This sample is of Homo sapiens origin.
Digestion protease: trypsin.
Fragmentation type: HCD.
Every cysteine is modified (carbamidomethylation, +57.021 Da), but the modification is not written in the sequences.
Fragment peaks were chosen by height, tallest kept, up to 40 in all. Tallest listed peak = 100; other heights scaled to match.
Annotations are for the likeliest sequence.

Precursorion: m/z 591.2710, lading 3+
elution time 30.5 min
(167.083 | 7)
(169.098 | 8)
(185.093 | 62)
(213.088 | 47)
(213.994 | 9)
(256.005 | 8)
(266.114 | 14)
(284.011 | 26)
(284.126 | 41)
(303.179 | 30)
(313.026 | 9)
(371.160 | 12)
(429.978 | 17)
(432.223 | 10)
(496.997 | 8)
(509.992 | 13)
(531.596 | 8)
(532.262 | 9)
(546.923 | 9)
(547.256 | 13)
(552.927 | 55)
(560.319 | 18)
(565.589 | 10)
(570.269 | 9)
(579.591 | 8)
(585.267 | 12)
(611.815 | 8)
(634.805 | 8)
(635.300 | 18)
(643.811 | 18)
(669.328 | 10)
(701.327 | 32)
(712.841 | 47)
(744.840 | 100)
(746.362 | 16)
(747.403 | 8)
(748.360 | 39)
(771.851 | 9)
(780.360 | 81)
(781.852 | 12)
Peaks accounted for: 303.179 y2 +QR; 432.223 y3 +E; 560.319 y4 +K; 643.811 y9 2+; 701.327 y10 2+ +D; 744.840 y11 2+ +S; 780.360 y12 2+ +A; 552.927 y13 3+ +P; 213.088 b2 +DP; 284.126 b3 +A; 371.160 b4 +S; 611.815 y9-CH4SO 2+; 634.805 y9-H2O 2+; 635.300 y9-NH3 2+; 669.328 y10-CH4SO 2+; 712.841 y11-CH4SO 2+; 748.360 y12-CH4SO 2+; 771.851 y12-NH3 2+; 266.114 b3-H2O; 185.093 a2; 585.267 prec-H2O 3+; 169.098 int(PA)
Sequence: DPASDQM[Oxidation]QHWKEQR
Confidence in the match: near certain, 99%
Modifications: oxidation on M7 | Chemical formula: C73H110N24O26S | Monoisotopic mass: 1770.7744 Da | Precursor mass error: +9.5 ppm | Share of listed intensity explained: 77% | Source protein: Catalase (CAT, P04040) | Location: 6-19 | Organism: Homo sapiens